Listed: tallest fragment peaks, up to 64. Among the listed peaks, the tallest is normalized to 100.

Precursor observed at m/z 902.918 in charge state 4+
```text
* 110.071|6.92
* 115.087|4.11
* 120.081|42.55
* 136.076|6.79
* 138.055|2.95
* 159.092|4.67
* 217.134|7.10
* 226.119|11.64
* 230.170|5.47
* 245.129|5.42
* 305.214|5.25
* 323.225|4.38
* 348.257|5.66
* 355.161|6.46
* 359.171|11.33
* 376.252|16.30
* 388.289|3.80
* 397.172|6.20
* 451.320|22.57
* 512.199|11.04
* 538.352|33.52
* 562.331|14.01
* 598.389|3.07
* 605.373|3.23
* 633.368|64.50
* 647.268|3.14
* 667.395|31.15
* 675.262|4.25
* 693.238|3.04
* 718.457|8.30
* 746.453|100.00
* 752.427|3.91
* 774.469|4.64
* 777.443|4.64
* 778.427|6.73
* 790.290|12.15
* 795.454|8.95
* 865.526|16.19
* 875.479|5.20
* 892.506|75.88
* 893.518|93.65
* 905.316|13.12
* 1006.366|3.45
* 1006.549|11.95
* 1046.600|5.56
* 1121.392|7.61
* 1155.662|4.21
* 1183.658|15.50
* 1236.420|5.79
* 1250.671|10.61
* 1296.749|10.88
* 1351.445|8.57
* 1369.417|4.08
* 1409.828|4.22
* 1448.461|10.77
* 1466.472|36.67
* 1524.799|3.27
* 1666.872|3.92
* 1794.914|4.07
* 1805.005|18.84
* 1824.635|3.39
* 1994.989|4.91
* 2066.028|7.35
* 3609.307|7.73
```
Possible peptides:
* [TMTpro]-AWALFPPSDDYDDTDDDDPFNPQESK[TMTpro], probability 90%
Mods: a TMTpro tag on the N-terminus and a TMTpro tag on K26 | Theoretical neutral mass: 3607.6400 Da | Matched intensity: 73% | Cleavages seen: 12 of 25 | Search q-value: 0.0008 | Protein match: Protein tweety homolog 1 (Ttyh1, P0C5X8) | Residues: 416-441 | Protein's organism: Rattus norvegicus | Precursor neutral mass: 3607.643 Da
Peak identities:
```text
* 110.071|6.92 unknown
* 115.087|4.11 unknown
* 120.081|42.55 immonium F
* 136.076|6.79 immonium Y
* 138.055|2.95 unknown
* 159.092|4.67 immonium W
* 217.134|7.10 internal FP-CO
* 226.119|11.64 internal PQ
* 230.170|5.47 unknown
* 245.129|5.42 internal FP
* 305.214|5.25 intact tag
* 323.225|4.38 unknown
* 348.257|5.66 a1
* 355.161|6.46 internal PQE
* 359.171|11.33 internal PFN
* 376.252|16.30 b1
* 388.289|3.80 unknown
* 397.172|6.20 internal PPSD
* 451.320|22.57 y1
* 512.199|11.04 internal PPSDD
* 538.352|33.52 y2
* 562.331|14.01 b2
* 598.389|3.07 unknown
* 605.373|3.23 a3
* 633.368|64.50 b3
* 647.268|3.14 unknown
* 667.395|31.15 y3
* 675.262|4.25 internal PPSDDY
* 693.238|3.04 internal PSDDYD
* 718.457|8.30 a4
* 746.453|100.00 b4
* 752.427|3.91 unknown
* 774.469|4.64 unknown
* 777.443|4.64 y4-H2O
* 778.427|6.73 y4-NH3
* 790.290|12.15 unknown
* 795.454|8.95 y4
* 865.526|16.19 a5
* 875.479|5.20 y5-NH3
* 892.506|75.88 y5
* 893.518|93.65 b5
* 905.316|13.12 unknown
* 1006.366|3.45 unknown
* 1006.549|11.95 y6
* 1046.600|5.56 unknown
* 1121.392|7.61 unknown
* 1155.662|4.21 unknown
* 1183.658|15.50 unknown
* 1236.420|5.79 unknown
* 1250.671|10.61 y8
* 1296.749|10.88 unknown
* 1351.445|8.57 unknown
* 1369.417|4.08 unknown
* 1409.828|4.22 unknown
* 1448.461|10.77 unknown
* 1466.472|36.67 unknown
* 1524.799|3.27 unknown
* 1666.872|3.92 unknown
* 1794.914|4.07 unknown
* 1805.005|18.84 unknown
* 1824.635|3.39 unknown
* 1994.989|4.91 unknown
* 2066.028|7.35 unknown
* 3609.307|7.73 unknown
```

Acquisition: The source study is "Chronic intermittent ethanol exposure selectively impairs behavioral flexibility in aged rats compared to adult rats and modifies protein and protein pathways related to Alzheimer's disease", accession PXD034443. Species sampled: Rattus norvegicus. The sample: material: hippocampus; time: young adult (8 weeks old at start); tmt mix: ethanol gavage and water gavage rats; fraction: 23. Peptides were generated by digestion with trypsin. Spectrometer: Q Exactive HF.